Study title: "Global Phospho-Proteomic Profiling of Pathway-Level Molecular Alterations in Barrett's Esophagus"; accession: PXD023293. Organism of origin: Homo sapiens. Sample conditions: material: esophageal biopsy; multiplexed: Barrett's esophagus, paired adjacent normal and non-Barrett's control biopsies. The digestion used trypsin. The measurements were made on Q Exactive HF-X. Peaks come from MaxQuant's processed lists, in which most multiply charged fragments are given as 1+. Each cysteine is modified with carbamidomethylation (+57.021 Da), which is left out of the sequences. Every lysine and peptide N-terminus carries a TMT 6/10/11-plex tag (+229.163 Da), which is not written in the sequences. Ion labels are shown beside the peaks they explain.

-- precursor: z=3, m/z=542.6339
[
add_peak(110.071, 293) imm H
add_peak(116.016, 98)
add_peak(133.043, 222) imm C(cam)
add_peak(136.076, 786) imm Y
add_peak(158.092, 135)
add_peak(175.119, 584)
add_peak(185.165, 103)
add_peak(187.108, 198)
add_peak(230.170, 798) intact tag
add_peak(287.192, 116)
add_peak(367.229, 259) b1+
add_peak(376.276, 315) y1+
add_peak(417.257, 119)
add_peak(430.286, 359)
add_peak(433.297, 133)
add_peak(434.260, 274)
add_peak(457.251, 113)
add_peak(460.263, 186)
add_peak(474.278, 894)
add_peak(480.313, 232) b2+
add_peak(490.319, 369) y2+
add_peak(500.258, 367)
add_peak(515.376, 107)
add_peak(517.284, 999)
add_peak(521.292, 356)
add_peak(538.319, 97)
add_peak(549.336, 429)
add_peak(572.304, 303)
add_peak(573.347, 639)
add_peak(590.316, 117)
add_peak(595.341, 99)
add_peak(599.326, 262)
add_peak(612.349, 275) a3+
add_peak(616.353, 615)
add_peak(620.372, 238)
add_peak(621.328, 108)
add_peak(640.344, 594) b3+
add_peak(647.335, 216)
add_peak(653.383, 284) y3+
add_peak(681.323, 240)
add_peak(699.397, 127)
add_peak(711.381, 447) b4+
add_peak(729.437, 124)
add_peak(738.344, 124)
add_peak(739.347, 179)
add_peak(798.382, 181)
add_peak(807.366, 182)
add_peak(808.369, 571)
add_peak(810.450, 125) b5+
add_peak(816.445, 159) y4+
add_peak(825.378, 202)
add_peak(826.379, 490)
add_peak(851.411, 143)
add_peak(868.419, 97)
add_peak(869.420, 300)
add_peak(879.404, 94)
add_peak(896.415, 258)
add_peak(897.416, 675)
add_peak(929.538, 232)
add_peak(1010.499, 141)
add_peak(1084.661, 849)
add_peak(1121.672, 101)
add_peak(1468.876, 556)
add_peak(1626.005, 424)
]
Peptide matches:
- HLCAVYYNK (confidence 99%)
Calculated mass: 1624.8801 Da | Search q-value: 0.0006 | From protein: Phenylalanine--tRNA ligase beta subunit (FARSB, Q9NSD9) | Residues: 496-504 | Observed mass: 1624.880 Da